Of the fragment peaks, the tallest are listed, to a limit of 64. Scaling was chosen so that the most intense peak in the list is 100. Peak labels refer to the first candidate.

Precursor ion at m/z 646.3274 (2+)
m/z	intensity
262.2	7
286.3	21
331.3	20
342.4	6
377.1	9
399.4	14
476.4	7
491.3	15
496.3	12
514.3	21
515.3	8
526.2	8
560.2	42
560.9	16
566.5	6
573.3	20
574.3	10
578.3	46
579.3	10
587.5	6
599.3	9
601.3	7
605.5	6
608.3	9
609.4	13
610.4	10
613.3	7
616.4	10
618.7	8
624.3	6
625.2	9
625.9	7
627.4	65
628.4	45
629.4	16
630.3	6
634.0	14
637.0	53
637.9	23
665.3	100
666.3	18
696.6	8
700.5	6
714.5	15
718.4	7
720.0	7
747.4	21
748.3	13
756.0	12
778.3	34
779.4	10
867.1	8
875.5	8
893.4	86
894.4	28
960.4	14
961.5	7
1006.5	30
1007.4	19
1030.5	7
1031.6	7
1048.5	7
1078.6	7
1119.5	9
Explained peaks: 262.2 = y2, 286.3 = b3, 377.1 = y3, 399.4 = b4, 491.3 = y4, 496.3 = b5-H2O, 514.3 = b5, 515.3 = b5 iso1, 560.2 = y10^2+ or y5-H2O, 578.3 = y5, 579.3 = y5 iso1, 609.4 = b6-H2O, 627.4 = b6, 637.0 = precursor-H2O^2+, 665.3 = y6, 666.3 = y6 iso1, 696.6 = b7-H2O, 714.5 = b7, 778.3 = y7, 779.4 = y7 iso1, 875.5 = y8-H2O, 893.4 = y8, 894.4 = y8 iso1, 1006.5 = y9, 1007.4 = y9 iso1, 1030.5 = b10, 1119.5 = y10
Peptide: TALLDISSNDSR [99%]
Mods: none
Chemical formula: C52H90N16O22
Calculated mass: 1290.6416 Da
Precursor error: -1.0 ppm
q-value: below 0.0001

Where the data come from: Species in the dataset: Bathymodiolus thermophilus and Bathymodiolus azoricus. Sample details: material: gill tissue. The proteins underwent trypsin digestion. Fragment tolerance: 0.5 m/z.